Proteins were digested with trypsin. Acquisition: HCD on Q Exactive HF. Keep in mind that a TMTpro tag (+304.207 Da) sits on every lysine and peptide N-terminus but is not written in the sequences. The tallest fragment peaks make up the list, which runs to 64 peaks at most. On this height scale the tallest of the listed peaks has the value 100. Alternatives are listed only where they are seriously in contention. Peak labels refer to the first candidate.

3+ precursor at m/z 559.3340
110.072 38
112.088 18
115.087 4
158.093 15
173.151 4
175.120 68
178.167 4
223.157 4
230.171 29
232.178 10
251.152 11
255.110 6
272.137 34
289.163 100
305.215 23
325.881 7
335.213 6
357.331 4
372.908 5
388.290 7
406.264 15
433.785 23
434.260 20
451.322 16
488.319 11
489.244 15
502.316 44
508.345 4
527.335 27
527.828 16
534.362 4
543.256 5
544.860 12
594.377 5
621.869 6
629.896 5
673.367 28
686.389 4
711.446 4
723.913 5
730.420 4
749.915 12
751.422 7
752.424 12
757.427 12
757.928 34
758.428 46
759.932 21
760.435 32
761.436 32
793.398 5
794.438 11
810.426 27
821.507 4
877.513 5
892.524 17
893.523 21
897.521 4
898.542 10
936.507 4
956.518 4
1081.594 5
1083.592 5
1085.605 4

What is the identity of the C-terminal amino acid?
Residue: arginine (R).

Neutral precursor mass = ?
Computed: 1674.980 Da. Method: (m/z − 1.00728) × 3.

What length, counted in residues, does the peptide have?
Residues: 9.

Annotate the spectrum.
| m/z | ion |
|---|---|
| 110.072 | imm H |
| 112.088 | imm R-NH3 |
| 158.093 | y1-NH3 |
| 175.120 | y1 |
| 223.157 | int. HL-CO |
| 251.152 | int. HL |
| 272.137 | y2-NH3 |
| 289.163 | y2 |
| 305.215 | cleaved tag |
| 406.264 | a1 |
| 433.785 | b2++ |
| 434.260 | b1 |
| 489.244 | y4 |
| 502.316 | b3++ |
| 543.256 | y5-NH3 |
| 594.377 | b5++ |
| 621.869 | y8++ |
| 629.896 | b6++ |
| 673.367 | y6 |
| 793.398 | y7-NH3 |
| 810.426 | y7 |

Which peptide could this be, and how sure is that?
EKHLAAENR
Confidence in the match: 0.99

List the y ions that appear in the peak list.
y1, y2, y4, y6, y7 and y8.

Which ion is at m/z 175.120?
Peak at m/z 175.120, assigned y1: the last residue (R), charge 1+.